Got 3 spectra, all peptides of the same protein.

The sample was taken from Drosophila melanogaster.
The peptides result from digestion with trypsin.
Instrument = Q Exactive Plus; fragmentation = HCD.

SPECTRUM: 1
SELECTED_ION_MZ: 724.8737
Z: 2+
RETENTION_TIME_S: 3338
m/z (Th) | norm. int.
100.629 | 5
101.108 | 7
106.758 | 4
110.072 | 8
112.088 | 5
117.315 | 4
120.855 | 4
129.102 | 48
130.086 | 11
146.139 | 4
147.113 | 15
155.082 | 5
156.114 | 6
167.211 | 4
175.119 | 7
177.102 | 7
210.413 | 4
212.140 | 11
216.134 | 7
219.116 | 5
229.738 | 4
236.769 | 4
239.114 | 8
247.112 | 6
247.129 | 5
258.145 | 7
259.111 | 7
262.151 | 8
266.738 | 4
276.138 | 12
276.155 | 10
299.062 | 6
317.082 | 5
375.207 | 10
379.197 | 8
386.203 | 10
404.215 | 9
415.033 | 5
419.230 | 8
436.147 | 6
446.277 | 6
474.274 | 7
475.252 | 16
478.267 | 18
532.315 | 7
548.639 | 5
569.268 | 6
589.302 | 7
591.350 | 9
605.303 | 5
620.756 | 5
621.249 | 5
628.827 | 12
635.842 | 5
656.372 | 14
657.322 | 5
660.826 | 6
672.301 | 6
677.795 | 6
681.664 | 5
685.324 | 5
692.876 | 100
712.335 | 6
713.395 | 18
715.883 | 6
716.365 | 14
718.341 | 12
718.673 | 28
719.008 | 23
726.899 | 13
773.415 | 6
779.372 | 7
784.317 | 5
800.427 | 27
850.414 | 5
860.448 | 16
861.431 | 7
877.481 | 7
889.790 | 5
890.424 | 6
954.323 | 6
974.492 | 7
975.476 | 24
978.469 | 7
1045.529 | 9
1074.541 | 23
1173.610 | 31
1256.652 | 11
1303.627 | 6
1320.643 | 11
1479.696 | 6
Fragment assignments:
| m/z | ion |
|---|---|
| 692.876 | precursor-CH4SO++ |
| 129.102 | y1-H2O+ |
| 975.476 | y9+ |
| 1074.541 | y10+ |
| 475.252 | y4+ |
| 860.448 | y8+ |
| 147.113 | y1+ |
| 716.365 | precursor-NH3++ |
| 276.138 | b2+ |
| 628.827 | y12-CH4SO++ |
| 1320.643 | y12+ |
| 212.140 | b2-CH4SO+ |
| 130.086 | y1-NH3+ |
| 1256.652 | y12-CH4SO+ |
| 386.203 | y3-H2O+ |
| 375.207 | b3+ |
| 276.155 | y2+ |
| 404.215 | y3+ |
| 1045.529 | b10+ |
| 474.274 | b4+ |
| 258.145 | y2-H2O+ |
| 974.492 | b9+ |
| 589.302 | b5+ |
| 101.108 | a1+ |
| 259.111 | b2-NH3+ |
| 773.415 | y7+ |
| 660.826 | y12++ |
| 446.277 | a4+ |
| 1303.627 | y12-NH3+ |
Possible sequences:
1) KM[+15.9949]VVDSNALAQEK [firm, 99%]

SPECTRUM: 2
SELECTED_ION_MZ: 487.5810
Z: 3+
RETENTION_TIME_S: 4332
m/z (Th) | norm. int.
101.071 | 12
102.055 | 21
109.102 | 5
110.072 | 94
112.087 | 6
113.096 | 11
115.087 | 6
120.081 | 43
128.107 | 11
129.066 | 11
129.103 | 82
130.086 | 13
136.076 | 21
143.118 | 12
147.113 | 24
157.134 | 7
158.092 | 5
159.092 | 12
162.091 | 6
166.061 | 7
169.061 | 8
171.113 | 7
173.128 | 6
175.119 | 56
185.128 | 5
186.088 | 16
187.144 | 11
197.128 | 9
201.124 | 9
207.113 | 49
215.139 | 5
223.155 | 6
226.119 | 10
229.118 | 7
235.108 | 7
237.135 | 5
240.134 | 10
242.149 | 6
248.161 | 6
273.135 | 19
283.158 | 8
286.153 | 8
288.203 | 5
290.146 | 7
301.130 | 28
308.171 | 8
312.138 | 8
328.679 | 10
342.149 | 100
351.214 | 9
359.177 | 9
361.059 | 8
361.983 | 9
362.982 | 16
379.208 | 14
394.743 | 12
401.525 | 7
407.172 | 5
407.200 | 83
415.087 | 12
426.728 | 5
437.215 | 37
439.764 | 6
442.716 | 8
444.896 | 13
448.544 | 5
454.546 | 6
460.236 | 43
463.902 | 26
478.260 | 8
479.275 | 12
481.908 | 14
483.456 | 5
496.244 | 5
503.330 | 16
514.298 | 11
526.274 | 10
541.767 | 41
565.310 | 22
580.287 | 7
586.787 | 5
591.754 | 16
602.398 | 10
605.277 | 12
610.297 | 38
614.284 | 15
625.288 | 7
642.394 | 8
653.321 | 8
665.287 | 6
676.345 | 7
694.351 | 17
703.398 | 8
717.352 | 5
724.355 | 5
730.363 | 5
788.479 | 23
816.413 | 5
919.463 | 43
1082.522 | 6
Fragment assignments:
| m/z | ion |
|---|---|
| 110.072 | H immonium |
| 407.200 | y9+++ |
| 175.119 | y1+ |
| 120.081 | F immonium |
| 460.236 | y7++ |
| 919.463 | y7+ |
| 541.767 | y8++ |
| 610.297 | y9++ |
| 437.215 | y3+ |
| 463.902 | y11+++ |
| 565.310 | y4+ |
| 102.055 | E immonium |
| 136.076 | Y immonium |
| 694.351 | y5+ |
| 379.208 | b4+ |
| 481.908 | precursor-NH3+++ |
| 444.896 | y10+++ |
| 101.071 | a2+ |
| 129.066 | b2+ |
| 351.214 | a4+ |
| 308.171 | int GIH |
| 283.158 | y4++ |
| 290.146 | y2+ |
| 676.345 | y5-H2O+ |
| 112.087 | R-NH3 immonium |
| 1082.522 | y8+ |
| 242.149 | b3+ |
| 158.092 | y1-NH3+ |
Possible sequences:
1) AGIHYPQEKFDR [firm, 99%]

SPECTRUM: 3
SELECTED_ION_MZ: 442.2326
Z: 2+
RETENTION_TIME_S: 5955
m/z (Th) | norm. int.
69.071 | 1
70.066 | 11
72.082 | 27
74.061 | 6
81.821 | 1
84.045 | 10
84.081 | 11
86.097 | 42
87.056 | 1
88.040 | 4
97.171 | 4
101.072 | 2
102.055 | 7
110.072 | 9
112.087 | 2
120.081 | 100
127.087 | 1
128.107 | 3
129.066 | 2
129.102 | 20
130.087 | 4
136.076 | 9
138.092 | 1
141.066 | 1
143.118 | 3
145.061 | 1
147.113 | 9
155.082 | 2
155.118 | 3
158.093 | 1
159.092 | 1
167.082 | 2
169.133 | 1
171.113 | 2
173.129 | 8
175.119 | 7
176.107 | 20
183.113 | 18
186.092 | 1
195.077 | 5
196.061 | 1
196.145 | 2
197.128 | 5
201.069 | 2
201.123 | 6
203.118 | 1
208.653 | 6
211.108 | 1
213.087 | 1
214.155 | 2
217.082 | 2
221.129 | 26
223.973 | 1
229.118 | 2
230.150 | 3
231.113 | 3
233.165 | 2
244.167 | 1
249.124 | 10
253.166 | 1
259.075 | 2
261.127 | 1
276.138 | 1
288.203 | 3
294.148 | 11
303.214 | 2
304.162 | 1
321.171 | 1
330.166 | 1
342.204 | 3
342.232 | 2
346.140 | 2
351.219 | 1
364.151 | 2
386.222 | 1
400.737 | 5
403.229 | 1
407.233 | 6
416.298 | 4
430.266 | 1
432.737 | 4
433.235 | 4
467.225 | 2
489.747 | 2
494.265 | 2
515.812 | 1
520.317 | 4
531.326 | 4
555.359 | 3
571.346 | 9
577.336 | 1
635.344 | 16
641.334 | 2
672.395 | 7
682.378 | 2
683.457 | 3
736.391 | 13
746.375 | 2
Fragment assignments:
| m/z | ion |
|---|---|
| 120.081 | F immonium |
| 86.097 | L/I immonium |
| 221.129 | a2+ |
| 129.102 | y1-H2O+ |
| 635.344 | y5+ |
| 736.391 | y6+ |
| 84.081 | K-NH3 immonium |
| 294.148 | y2+ |
| 249.124 | b2+ |
| 571.346 | y5-CH4SO+ |
| 147.113 | y1+ |
| 672.395 | y6-CH4SO+ |
| 407.233 | y3+ |
| 201.123 | int DL-CO |
| 74.061 | T immonium |
| 520.317 | y4+ |
| 88.040 | D immonium |
| 130.087 | y1-NH3+ |
| 230.150 | y2-CH4SO+ |
| 231.113 | b2-H2O+ |
| 342.204 | int DLL |
| 229.118 | int DL |
| 346.140 | b3-H2O+ |
| 364.151 | b3+ |
| 217.082 | int TD |
| 330.166 | int TDL |
| 276.138 | y2-H2O+ |
| 261.127 | int LM[+15.9949] |
Possible sequences:
1) FTDLLM[+15.9949]K [firm, 99%]

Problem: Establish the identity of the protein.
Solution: Protein mini spindles (msps, Q9VEZ3).